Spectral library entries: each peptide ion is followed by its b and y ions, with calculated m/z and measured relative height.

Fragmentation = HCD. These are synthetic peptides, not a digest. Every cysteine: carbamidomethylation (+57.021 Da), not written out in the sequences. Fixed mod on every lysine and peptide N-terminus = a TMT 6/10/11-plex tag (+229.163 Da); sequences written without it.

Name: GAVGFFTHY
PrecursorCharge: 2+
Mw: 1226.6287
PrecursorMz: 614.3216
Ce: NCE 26
peak_mz: [182.081, 319.140, 358.229, 420.188, 457.297, 514.319, 523.785, 567.256, 661.387, 771.346, 808.456, 909.503]
RelativeIntensity: [1, 44, 2, 12, 6, 7, 36, 4, 28, 2, 40, 100]
ion: ["y1", "y2", "b2", "y3", "b3", "b4", "b8^2", "y4", "b5", "y6", "b6", "b7"]

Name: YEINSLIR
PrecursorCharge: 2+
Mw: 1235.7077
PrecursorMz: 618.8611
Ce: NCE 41
peak_mz: [175.119, 288.203, 393.234, 401.287, 488.319, 522.276, 602.362, 635.360, 715.446, 749.403, 836.435, 844.489, 949.519]
RelativeIntensity: [100, 11, 22, 7, 9, 66, 8, 40, 28, 57, 69, 18, 13]
ion: ["y1", "y2", "b1", "y3", "y4", "b2", "y5", "b3", "y6", "b4", "b5", "y7", "b6"]

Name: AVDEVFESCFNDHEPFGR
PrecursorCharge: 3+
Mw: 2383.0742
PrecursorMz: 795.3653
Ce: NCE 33
peak_mz: [175.119, 232.140, 301.207, 371.685, 379.209, 400.276, 429.199, 476.262, 486.220, 515.303, 559.754, 605.304, 639.770, 644.345, 683.286, 742.363, 743.414, 747.807, 821.341, 857.390, 870.875, 890.482, 954.917, 971.433, 1003.444, 1019.525, 1076.978, 1105.489, 1106.557, 1118.501, 1266.587, 1278.532, 1365.564, 1413.656, 1494.607, 1641.675, 1642.726]
RelativeIntensity: [8, 10, 8, 11, 5, 7, 4, 100, 8, 25, 9, 23, 6, 58, 11, 34, 89, 4, 4, 11, 1, 27, 14, 19, 2, 20, 1, 1, 10, 15, 4, 6, 11, 1, 3, 1, 3]
ion: ["y1", "y2", "b1", "y6^2", "y3", "b2", "y7^2", "y4", "y8^2", "b3", "y9^2", "y5", "y10^2", "b4", "y11^2", "y6", "b5", "y12^2", "y13^2", "y7", "y14^2", "b6", "b14^2", "y8", "b15^2", "b7", "b16^2", "b17^2", "b8", "y9", "b9", "y10", "y11", "b10", "y12", "y13", "b12"]

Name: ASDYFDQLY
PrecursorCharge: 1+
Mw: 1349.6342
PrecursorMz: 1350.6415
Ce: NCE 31
peak_mz: [301.207, 388.239, 503.266, 666.330, 813.398, 928.425, 1056.484, 1169.568]
RelativeIntensity: [10, 6, 65, 27, 19, 100, 52, 20]
ion: ["b1", "b2", "b3", "b4", "b5", "b6", "b7", "b8"]